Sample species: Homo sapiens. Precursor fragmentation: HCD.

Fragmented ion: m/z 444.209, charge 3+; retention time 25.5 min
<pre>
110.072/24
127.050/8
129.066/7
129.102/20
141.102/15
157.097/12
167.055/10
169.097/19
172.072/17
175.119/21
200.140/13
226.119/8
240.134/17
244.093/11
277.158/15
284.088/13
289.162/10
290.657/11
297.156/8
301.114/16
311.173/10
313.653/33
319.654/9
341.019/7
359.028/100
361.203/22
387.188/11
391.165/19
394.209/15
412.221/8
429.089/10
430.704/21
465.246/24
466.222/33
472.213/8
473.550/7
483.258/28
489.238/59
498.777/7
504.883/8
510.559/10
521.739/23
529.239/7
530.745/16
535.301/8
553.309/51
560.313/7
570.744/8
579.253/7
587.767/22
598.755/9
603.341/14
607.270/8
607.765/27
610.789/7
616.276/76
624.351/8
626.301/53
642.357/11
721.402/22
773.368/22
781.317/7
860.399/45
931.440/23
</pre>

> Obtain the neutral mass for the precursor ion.
1329.605 Da, from (m/z − 1.00728) × 3.

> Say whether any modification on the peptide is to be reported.
Modifications to report: none.

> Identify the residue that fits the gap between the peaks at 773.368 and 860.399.
The two peaks differ by 87.031; this matches serine (S), residue mass 87.032.

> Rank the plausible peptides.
{"VGNEASFHGQER": "99%"}

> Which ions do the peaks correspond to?
- 175.119: y1
- 489.238: y4
- 626.301: y5
- 313.653: y5++
- 773.368: y6
- 387.188: y6++
- 860.399: y7
- 430.704: y7++
- 931.440: y8
- 466.222: y8++
- 530.745: y9++
- 587.767: y10++
- 616.276: y11++
- 157.097: b2
- 472.213: y4-NH3
- 521.739: y9-H2O++
- 579.253: y10-NH3++
- 607.270: y11-H2O++
- 607.765: y11-NH3++
- 129.102: a2
- 172.072: internal-GN
- 244.093: internal-NE
- 301.114: internal-GNE
- 110.072: immonium H